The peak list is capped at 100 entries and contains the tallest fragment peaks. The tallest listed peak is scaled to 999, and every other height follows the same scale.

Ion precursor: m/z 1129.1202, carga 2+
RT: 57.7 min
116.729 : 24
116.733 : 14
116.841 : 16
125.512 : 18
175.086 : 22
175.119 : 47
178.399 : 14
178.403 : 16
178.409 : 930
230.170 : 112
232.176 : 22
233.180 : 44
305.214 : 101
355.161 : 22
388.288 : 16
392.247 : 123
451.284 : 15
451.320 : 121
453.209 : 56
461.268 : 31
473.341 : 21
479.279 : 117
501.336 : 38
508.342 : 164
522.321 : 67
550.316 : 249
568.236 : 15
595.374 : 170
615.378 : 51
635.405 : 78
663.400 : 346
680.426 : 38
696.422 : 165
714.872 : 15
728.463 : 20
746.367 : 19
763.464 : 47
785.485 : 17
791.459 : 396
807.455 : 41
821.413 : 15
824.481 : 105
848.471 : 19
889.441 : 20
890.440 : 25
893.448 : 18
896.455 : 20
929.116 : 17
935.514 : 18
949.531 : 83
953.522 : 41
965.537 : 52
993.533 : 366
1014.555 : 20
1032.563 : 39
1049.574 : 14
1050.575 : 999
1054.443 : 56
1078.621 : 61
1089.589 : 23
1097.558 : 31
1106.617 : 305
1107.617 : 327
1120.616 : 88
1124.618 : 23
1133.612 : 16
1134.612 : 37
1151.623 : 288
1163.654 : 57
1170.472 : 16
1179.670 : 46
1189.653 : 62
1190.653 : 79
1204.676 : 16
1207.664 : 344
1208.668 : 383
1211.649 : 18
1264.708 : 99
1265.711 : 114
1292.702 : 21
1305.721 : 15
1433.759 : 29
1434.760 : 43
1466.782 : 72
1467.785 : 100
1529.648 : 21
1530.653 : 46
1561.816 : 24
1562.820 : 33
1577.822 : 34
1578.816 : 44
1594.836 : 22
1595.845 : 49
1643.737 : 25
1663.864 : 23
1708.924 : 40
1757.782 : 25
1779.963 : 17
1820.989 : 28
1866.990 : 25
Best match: (tmtpro)-SSALQW(ox)LTPEQTSGK(tmtpro) - highly likely
Elemental formula: C87[13C]14H163N21[15N]4O32
Share of listed intensity explained: 73%
Species: Homo sapiens
Measured neutral mass: 2256.226 Da
Assigned peaks: 451.320: y1; 508.342: y2; 595.374: y3; 696.422: y4; 824.481: y5; 953.522: y6; 1050.575: y7; 1151.623: y8; 1264.708: y9; 1466.782: y10; 1594.836: y11; 392.247: b1; 479.279: b2; 550.316: b3; 663.400: b4; 791.459: b5; 993.533: b6; 1106.617: b7; 1207.664: b8; 1433.759: b10; 1561.816: b11; 807.455: y5-NH3; 935.514: y6-H2O; 1032.563: y7-H2O; 1133.612: y8-H2O; 1577.822: y11-NH3; 461.268: b2-H2O; 1089.589: b7-NH3; 1189.653: b8-H2O; 451.284: a2; 522.321: a3; 635.405: a4; 763.464: a5; 965.537: a6; 1078.621: a7; 1179.670: a8; 1120.616: precursor-NH3²⁺; 355.161: int. PEQ; 305.214: whole tag; 1107.617: b7 iso1; 1190.653: b8-H2O iso1; 1208.668: b8 iso1; 1265.711: y9 iso1; 1434.760: b10 iso1; 1467.785: y10 iso1; 1562.820: b11 iso1; 1578.816: y11-NH3 iso1

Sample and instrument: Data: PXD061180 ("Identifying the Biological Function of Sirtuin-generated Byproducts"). The sample was obtained from Homo sapiens. Conditions of this sample: strain: HCT116; material: cell lysate; extract: soluble fraction after 48-58 °C heat gradient; multiplexed treatments: water control, O-acetyl-ADP-ribose, ADP-ribose, nicotinamide, NAD, AMP (1 mM each). The proteins were cleaved with trypsin. Recorded with HCD fragmentation (instrument: Orbitrap Fusion Lumos).